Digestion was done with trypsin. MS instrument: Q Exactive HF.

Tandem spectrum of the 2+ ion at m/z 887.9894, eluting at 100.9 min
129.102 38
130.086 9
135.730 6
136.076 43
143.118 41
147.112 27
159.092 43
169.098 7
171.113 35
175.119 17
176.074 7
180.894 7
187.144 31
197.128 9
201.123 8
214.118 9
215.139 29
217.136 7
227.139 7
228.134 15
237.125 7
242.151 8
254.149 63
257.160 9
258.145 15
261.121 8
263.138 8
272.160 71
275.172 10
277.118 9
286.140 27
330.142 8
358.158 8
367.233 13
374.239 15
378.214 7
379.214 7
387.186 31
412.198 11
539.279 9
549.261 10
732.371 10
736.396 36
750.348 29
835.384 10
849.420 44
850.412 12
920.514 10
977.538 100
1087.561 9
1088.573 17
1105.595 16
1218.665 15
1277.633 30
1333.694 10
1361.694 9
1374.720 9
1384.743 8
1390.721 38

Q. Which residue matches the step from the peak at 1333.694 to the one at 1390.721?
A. They sit 57.027 apart, and that matches glycine (G) (residue mass 57.021).

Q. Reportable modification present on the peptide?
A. No, there is none to report.

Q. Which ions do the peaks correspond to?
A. y1 +K = 147.112, y2 +Q = 275.172, y3 +V = 374.239, y6 +NTF = 736.396, y8 +AL = 920.514, y9 +G = 977.538, y10 +Q = 1105.595, y11 +L = 1218.665, y12 +D = 1333.694, y13 +G = 1390.721, b2 +GI = 171.113, b3 +T = 272.160, y1-H2O = 129.102, y1-NH3 = 130.086, y2-H2O = 257.160, y2-NH3 = 258.145, y10-NH3 = 1088.573, b3-H2O = 254.149, b4-H2O = 367.233, b6-H2O = 539.279, a2 = 143.118, int(IT-CO) = 187.144, int(IT-H2O) = 197.128, int(IT) = 215.139, int(LN) = 228.134, int(LQ) = 242.151, int(LGD) = 286.140, int(TLGD) = 387.186

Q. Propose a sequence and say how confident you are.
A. GITLGDLQGALNTFVQK (confidence 0.99)